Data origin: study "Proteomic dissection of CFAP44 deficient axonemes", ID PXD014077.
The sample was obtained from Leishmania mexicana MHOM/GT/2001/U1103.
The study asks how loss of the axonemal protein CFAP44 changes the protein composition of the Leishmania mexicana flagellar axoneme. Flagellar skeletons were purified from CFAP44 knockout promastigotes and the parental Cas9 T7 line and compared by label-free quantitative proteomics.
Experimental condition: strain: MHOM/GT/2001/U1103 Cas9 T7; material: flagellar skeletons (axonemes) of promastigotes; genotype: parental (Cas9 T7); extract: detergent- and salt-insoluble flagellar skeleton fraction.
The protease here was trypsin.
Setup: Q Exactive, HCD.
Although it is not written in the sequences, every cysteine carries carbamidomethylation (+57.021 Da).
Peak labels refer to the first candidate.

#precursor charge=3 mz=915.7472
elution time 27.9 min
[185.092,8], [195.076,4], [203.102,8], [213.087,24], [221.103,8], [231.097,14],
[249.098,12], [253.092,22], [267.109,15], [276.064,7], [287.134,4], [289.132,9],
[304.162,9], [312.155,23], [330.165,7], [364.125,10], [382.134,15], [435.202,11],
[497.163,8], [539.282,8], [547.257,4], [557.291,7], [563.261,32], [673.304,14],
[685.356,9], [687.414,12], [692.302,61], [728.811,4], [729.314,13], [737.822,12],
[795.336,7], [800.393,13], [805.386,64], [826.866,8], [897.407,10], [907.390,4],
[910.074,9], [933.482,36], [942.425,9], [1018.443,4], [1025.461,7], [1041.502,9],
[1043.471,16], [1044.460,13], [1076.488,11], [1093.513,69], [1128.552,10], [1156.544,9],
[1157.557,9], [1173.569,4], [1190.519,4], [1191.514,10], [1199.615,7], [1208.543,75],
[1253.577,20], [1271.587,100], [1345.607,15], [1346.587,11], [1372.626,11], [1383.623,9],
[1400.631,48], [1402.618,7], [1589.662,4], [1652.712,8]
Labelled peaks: 304.162: y2 +ER | 435.202: y3 +M | 563.261: y4 +Q | 692.302: y5 +E | 805.386: y6 +I | 933.482: y7 +K | 1093.513: y8 +C | 547.257: y8^2+ | 1208.543: y9 +D | 1345.607: y10 +H | 673.304: y10^2+ | 737.822: y11^2+ +E | 1589.662: y12 +D | 795.336: y12^2+ | 231.097: b2 +ET | 330.165: b3 +V | 685.356: b6 +AQR | 800.393: b7 +D | 1043.471: b9 +DQ | 1156.544: b10 +L | 1271.587: b11 +D | 1400.631: b12 +E | 1652.712: b14 +HD | 826.866: b14^2+ | 287.134: y2-17 | 1076.488: y8-17 | 1190.519: y9-18 | 1191.514: y9-17 | 728.811: y11-18^2+ | 729.314: y11-17^2+ | 907.390: y14-17^2+ | 213.087: b2-18 | 312.155: b3-18 | 897.407: b8-18 | 1025.461: b9-18 | 1253.577: b11-18 | 203.102: a2 | 1372.626: a12 | 910.074: precursor-17^3+ | 249.098: internal EH-18 | 253.092: internal HD | 267.109: internal EH | 276.064: internal DC | 289.132: internal CK | 364.125: internal DEH-18 | 382.134: internal DEH | 497.163: internal DEHD | 1157.557: b10 M+1
Proposed peptides:
  ETVAQRDDQLDEHDCKIEQMER 99%
Molecular formula: C109H177N35O44S2
Precursor mass error: +2.5 ppm
Bond coverage: 16 of 21
Precursor neutral mass: 2744.220 Da